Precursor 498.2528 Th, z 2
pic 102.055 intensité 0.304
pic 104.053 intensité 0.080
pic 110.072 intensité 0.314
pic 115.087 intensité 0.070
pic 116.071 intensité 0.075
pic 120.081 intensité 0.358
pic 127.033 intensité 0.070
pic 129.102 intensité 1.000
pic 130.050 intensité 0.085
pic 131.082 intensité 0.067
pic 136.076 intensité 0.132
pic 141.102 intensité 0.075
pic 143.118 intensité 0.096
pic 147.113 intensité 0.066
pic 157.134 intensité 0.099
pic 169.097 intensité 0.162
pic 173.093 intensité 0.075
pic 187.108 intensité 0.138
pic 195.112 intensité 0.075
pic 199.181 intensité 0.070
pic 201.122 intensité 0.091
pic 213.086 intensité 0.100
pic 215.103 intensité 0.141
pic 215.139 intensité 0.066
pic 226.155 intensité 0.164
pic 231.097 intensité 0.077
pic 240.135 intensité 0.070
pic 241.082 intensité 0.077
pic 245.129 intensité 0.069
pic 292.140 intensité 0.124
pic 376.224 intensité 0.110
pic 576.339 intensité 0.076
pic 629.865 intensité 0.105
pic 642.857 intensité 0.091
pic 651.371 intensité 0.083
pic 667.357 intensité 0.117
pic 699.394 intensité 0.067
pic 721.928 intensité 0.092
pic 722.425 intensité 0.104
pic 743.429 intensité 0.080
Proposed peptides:
- VDNPGHPFI, probable
Mods: none | Formula: C46H66N12O13 | Theoretical neutral mass: 994.4872 Da | Error: +3.8 ppm | Explained intensity: 25% | Cleavages seen: 3 of 8 | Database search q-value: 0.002 | Stretches of unproven order: V1-D2, P4-H6, P7-I9
Fragment ions:
pic 102.055 intensité 0.304 <?>
pic 104.053 intensité 0.080 <?>
pic 110.072 intensité 0.314 <H immonium>
pic 115.087 intensité 0.070 <?>
pic 116.071 intensité 0.075 <?>
pic 120.081 intensité 0.358 <F immonium>
pic 127.033 intensité 0.070 <?>
pic 129.102 intensité 1.000 <?>
pic 130.050 intensité 0.085 <?>
pic 131.082 intensité 0.067 <?>
pic 136.076 intensité 0.132 <?>
pic 141.102 intensité 0.075 <?>
pic 143.118 intensité 0.096 <?>
pic 147.113 intensité 0.066 <?>
pic 157.134 intensité 0.099 <?>
pic 169.097 intensité 0.162 <?>
pic 173.093 intensité 0.075 <?>
pic 187.108 intensité 0.138 <a_2>
pic 195.112 intensité 0.075 <?>
pic 199.181 intensité 0.070 <?>
pic 201.122 intensité 0.091 <?>
pic 213.086 intensité 0.100 <?>
pic 215.103 intensité 0.141 <b_2>
pic 215.139 intensité 0.066 <?>
pic 226.155 intensité 0.164 <?>
pic 231.097 intensité 0.077 <?>
pic 240.135 intensité 0.070 <?>
pic 241.082 intensité 0.077 <?>
pic 245.129 intensité 0.069 <?>
pic 292.140 intensité 0.124 <internal-PGH>
pic 376.224 intensité 0.110 <y_3>
pic 576.339 intensité 0.076 <?>
pic 629.865 intensité 0.105 <?>
pic 642.857 intensité 0.091 <?>
pic 651.371 intensité 0.083 <?>
pic 667.357 intensité 0.117 <y_6>
pic 699.394 intensité 0.067 <?>
pic 721.928 intensité 0.092 <?>
pic 722.425 intensité 0.104 <?>
pic 743.429 intensité 0.080 <?>

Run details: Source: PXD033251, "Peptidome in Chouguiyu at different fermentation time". The sample comes from Siniperca chuatsi. The study profiles the peptidome of Chouguiyu, a traditional fermented mandarin fish, after 0, 4 and 8 days of fermentation, with three samples per time point. It aims to identify ACE inhibitory peptides, their precursor proteins, and the microbes whose proteases may form them. Recorded for this sample: material: fermented fish (Chouguiyu); treatment: spontaneous fermentation; time: 8 days fermentation; extract: peptide extract (0.01 M HCl, ethanol deproteinised). The peptides went into the measurement without being digested by a protease. For these measurements the instrument was Q Exactive HF and fragmentation was done by HCD.